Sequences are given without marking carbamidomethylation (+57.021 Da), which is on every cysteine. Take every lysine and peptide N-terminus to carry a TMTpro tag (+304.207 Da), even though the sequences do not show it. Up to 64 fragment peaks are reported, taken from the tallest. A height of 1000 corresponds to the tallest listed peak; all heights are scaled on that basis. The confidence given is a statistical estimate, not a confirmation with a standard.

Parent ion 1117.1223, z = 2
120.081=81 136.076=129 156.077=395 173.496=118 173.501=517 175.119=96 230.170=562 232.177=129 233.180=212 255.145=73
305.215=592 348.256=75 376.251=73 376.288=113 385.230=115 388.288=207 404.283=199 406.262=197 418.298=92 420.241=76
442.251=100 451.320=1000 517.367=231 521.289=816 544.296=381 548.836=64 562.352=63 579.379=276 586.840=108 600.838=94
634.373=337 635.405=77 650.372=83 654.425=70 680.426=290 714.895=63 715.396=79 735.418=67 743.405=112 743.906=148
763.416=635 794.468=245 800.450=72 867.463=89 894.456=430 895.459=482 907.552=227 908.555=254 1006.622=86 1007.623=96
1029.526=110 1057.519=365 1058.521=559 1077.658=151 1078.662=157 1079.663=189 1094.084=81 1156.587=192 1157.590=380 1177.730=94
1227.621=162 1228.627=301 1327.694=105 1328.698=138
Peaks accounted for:
| m/z | ion |
|---|---|
| 451.32 | y1 |
| 579.38 | y2 |
| 680.43 | y3 |
| 794.47 | y4 |
| 907.55 | y5 |
| 1006.62 | y6 |
| 1077.66 | y7 |
| 406.26 | b1 |
| 521.29 | b2 |
| 634.37 | b3 |
| 763.42 | b4 |
| 894.46 | b5 |
| 1057.52 | b6 |
| 1156.59 | b7 |
| 1227.62 | b8 |
| 562.35 | y2-NH3 |
| 735.42 | a4 |
| 1029.53 | a6 |
| 136.08 | immonium Y |
| 305.22 | intact tag |
| 895.46 | b5 M+1 |
| 908.56 | y5 M+1 |
| 1007.62 | y6 M+1 |
| 1078.66 | y7 M+1 |
| 1079.66 | y7 M+2 |
Putative IDs:
1. TDLEMYVAVLNTQK [0.99]
Modifications: only the fixed ones
Molecular formula: C87[13C]14H167N19[15N]4O30S
Calculated monoisotopic mass: 2232.2321 Da
Matched intensity: 53%
Source protein: Rab GTPase-binding effector protein 1 (Rabep1, O35550)
Protein positions: 232-245
Taxon: Rattus norvegicus
Stretches of unproven order: none

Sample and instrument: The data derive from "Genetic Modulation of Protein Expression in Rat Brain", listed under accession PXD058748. This one is from Rattus norvegicus. Conditions of this sample: material: whole brain. The peptides come from proteins digested with trypsin. Instrument: Orbitrap Fusion (fragmentation by HCD).